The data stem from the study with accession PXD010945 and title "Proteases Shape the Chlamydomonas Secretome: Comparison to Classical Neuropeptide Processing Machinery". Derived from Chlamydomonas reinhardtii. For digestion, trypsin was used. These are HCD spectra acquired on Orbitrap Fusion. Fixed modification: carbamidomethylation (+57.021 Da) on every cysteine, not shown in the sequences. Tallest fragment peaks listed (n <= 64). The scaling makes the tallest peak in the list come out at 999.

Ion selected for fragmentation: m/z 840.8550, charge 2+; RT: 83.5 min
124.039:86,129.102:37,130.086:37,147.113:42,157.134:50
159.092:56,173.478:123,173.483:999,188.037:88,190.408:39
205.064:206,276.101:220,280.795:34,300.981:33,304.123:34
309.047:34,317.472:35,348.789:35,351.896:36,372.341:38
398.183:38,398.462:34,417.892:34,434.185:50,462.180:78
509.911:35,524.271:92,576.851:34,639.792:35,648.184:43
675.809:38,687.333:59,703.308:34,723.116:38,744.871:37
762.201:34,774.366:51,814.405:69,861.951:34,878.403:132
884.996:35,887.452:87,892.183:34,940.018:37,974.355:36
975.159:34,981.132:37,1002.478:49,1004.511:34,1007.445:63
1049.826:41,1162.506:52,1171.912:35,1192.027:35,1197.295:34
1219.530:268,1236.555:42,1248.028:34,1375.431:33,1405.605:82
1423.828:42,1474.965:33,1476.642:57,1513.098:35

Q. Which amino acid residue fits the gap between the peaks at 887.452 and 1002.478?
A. The distance between the peaks is 115.026, which fits the residue mass of aspartate (D), 115.027.

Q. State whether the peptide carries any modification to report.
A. Reportable modification: yes; oxidation on M2.

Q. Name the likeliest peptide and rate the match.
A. GM[Oxidation]AWGCDLSYDYVK
Chance of being right: 0.99

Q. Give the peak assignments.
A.
129.102 → y1-H2O
130.086 → y1-NH3
147.113 → y1
159.092 → imm W
205.064 → b2
276.101 → b3
398.183 → b4-CH4SO
434.185 → a4
462.180 → b4
524.271 → y4
687.333 → y5
703.308 → y11^2
774.366 → y6
887.452 → y7
1002.478 → y8
1162.506 → y9
1219.530 → y10
1405.605 → y11
1476.642 → y12

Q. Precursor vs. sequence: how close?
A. By calculation the m/z is 840.8553, which means an error of -0.3 ppm.

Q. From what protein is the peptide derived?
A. Arginine biosynthesis bifunctional protein ArgJ, chloroplastic (CHLRE_16g694850v5, A0A2K3CSB8), residues 444 to 457.

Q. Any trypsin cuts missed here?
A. None.